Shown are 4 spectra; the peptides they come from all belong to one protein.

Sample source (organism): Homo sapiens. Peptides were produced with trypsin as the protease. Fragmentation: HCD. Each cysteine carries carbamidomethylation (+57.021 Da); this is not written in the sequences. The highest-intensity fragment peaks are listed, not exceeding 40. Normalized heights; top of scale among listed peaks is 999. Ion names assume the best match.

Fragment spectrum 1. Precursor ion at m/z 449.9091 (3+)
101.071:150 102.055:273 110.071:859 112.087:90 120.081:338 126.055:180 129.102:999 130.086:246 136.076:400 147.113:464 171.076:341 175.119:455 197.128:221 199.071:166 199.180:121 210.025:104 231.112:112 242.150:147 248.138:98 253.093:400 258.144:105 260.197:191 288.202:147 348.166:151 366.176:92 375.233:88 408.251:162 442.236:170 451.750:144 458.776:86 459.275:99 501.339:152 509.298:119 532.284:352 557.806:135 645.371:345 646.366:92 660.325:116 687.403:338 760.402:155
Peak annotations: 101.071 imm. Q; 102.055 a1; 129.102 y1-18; 130.086 y1-17; 147.113 y1; 199.071 b2-18; 260.197 y2; 408.251 y7(2+); 458.776 y8(2+); 459.275 y8(2+) 13C; 501.339 y4; 509.298 y9(2+); 557.806 y10-17(2+); 687.403 y6
Call: ESNTTKGELQLK - 99%

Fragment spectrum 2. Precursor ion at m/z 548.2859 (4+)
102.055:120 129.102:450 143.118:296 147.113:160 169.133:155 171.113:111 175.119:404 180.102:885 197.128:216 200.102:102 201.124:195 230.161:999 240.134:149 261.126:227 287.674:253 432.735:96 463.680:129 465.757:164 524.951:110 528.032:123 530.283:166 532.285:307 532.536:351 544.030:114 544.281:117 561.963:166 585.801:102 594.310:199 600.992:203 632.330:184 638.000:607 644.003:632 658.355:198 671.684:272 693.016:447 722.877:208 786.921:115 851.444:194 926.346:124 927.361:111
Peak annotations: 102.055 imm. E; 175.119 y1; 197.128 b2-64; 230.161 y3(2+); 261.126 b2; 287.674 y4(2+); 465.757 y7(2+); 524.951 y12(3+); 530.283 y8(2+); 532.285 precursor-64(4+); 532.536 precursor-64(4+) 13C; 544.030 precursor-17(4+); 544.281 precursor-17(4+) 13C; 585.801 y9-17(2+); 594.310 y9(2+); 600.992 y14(3+); 644.003 y15(3+); 658.355 y10(2+); 693.016 y16(3+); 722.877 y11(2+); 786.921 y12(2+); 851.444 y13(2+)
Call: LM[Oxidation]EVEKEKQELQDDKRR - 99%

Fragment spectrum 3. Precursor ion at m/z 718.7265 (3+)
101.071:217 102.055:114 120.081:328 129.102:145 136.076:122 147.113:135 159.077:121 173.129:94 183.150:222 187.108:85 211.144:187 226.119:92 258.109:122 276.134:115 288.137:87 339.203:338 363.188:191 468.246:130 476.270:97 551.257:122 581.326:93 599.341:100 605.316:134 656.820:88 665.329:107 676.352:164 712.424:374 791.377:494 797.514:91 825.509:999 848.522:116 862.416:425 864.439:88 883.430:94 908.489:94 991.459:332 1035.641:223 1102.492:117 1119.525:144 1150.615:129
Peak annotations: 101.071 imm. Q; 102.055 imm. E; 129.102 y1-18; 147.113 y1; 183.150 internal-LP-28; 211.144 internal-LP; 258.109 internal-QE; 339.203 internal-PLQ; 363.188 y3; 468.246 internal-PLQE; 476.270 y4; 551.257 y10-18(2+); 581.326 b5-18; 599.341 b5; 605.316 y5; 656.820 y12-17(2+); 665.329 y12(2+); 676.352 y6; 712.424 b6; 791.377 y7; 797.514 a7; 825.509 b7; 862.416 y8; 991.459 y9; 1035.641 b9; 1102.492 y10-17; 1119.525 y10
Call: KLELDILPLQEAN[Deamidated]AELSEK - 99%

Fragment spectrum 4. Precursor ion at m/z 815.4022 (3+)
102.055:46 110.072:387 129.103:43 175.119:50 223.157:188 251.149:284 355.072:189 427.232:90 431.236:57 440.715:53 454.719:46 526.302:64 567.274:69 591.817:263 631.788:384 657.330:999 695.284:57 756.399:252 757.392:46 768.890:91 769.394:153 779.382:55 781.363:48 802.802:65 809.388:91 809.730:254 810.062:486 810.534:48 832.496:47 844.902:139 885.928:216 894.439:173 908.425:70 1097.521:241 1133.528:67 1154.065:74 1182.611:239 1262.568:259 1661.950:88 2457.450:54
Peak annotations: 102.055 imm. E; 110.072 imm. H; 175.119 y1; 223.157 a2; 251.149 b2; 427.232 internal-PSNK; 431.236 y3; 454.719 b7(2+); 567.274 b9(2+); 591.817 y10(2+); 631.788 b10(2+); 657.330 y5; 756.399 y6; 768.890 y13(2+); 769.394 y13(2+) 13C; 779.382 b6; 809.388 precursor-18(3+); 809.730 precursor-17(3+); 810.062 precursor-17(3+) 13C; 844.902 b14(2+); 885.928 b15-17(2+); 894.439 b15(2+); 908.425 b7; 1097.521 y18(2+); 1133.528 b9; 1154.065 y19(2+); 1182.611 y10; 1262.568 b10
Call: HLEQRDEPQEPSNKVPEQQR - 99%

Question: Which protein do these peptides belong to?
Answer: Nucleoprotein TPR (TPR, P12270).